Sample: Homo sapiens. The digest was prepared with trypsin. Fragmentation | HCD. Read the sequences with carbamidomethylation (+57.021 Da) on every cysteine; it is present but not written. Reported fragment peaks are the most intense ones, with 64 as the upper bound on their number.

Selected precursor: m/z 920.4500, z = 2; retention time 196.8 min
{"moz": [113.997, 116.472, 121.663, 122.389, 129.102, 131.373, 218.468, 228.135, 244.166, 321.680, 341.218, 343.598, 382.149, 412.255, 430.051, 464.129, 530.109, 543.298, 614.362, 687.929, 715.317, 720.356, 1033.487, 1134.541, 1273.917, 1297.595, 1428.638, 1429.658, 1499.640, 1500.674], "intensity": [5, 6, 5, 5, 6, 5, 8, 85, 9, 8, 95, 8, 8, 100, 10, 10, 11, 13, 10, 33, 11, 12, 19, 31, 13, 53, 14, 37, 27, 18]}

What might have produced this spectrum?
[Carbamyl]-ALLAMYTNQAEQCRK
Est. probability: 99%

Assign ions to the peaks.
412.255 (b4+), 341.218 (b3+), 228.135 (b2+), 1297.595 (y10+), 1134.541 (y9+), 1033.487 (y8+), 1428.638 (y11+), 543.298 (b5+), 720.356 (y5+), 129.102 (y1-H2O+)

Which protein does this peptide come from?
Signal recognition particle subunit SRP72 (SRP72, O76094), residues 311 to 325.